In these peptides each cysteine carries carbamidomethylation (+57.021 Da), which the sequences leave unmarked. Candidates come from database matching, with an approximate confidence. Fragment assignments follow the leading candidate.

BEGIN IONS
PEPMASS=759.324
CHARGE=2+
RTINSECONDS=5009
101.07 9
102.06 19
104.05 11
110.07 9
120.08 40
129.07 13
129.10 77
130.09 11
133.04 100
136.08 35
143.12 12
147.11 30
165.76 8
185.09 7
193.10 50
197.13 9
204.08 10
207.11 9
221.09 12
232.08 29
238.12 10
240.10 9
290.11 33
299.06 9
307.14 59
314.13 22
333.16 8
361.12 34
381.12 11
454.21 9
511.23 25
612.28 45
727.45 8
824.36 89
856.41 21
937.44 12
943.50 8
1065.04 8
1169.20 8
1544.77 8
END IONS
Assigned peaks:
147.11 → y1
307.14 → y2
454.21 → y3
511.23 → y4
612.28 → y5
824.36 → y7
937.44 → y8
221.09 → b2
381.12 → b3
129.10 → y1-H2O
130.09 → y1-NH3
290.11 → y2-NH3
193.10 → a2
204.08 → internal CA-CO
232.08 → internal CA
314.13 → internal PDT
361.12 → internal CAE
102.06 → immonium E
120.08 → immonium F
133.04 → immonium C(cam)
136.08 → immonium Y
Leading candidate: GYCAELPDTGFCK
Probability correct: 0.99
Lower-ranked matches: -
Mods: only the fixed ones
Chemical formula: C65H96N16O22S2
Theoretical neutral mass: 1516.6327 Da
Matched intensity: 80%
Cleavages seen: 9 of 12
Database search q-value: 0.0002
Species: Mus musculus
Precursor neutral mass: 1516.633 Da
Order taken from the database: G1-Y2, A4-E5, P7-D8

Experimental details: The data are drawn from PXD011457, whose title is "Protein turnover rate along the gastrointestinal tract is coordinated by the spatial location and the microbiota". Taxon: Mus musculus. Experimental condition: fraction: SAX fraction pH 11. Proteins were proteolysed with trypsin. Fragment ions were generated by HCD.